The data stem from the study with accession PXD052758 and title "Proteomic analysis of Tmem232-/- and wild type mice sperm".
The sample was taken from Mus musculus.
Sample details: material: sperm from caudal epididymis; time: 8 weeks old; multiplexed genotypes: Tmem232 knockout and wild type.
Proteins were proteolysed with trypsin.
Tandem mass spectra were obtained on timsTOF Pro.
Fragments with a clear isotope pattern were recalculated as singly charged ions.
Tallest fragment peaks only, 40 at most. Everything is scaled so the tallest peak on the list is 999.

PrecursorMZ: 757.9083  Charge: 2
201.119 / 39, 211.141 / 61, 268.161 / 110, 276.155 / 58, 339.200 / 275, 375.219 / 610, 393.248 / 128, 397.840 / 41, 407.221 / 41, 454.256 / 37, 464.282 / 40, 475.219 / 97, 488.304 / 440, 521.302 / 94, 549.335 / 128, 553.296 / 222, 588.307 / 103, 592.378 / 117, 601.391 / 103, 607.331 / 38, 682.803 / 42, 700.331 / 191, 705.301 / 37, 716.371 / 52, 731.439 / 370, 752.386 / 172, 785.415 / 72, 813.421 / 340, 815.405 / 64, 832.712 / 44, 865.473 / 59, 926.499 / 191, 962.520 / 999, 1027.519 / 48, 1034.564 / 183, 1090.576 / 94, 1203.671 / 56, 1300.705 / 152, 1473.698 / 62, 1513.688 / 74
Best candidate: DVPLGAPLC[Trioxidation]IIVEK, 90%
Modifications: trioxidation on C9; Molecular formula: C67H115N15O22S; Calculated monoisotopic mass: 1513.8062 Da; Precursor error: -2.7 ppm; Species: Mus musculus; Precursor neutral mass: 1513.802 Da
Annotation: 276.16 y2, 375.22 y3, 488.30 y4, 601.39 y5, 752.39 y6, 865.47 y7, 962.52 y8, 1090.58 y10, 1203.67 y11, 1300.71 y12, 553.30 b6, 1027.52 b10, 407.22 b4-H2O, 339.20 int PLGA, 475.22 int PLC[Trioxidation]I, 549.34 int PLGAPL, 588.31 int PLC[Trioxidation]II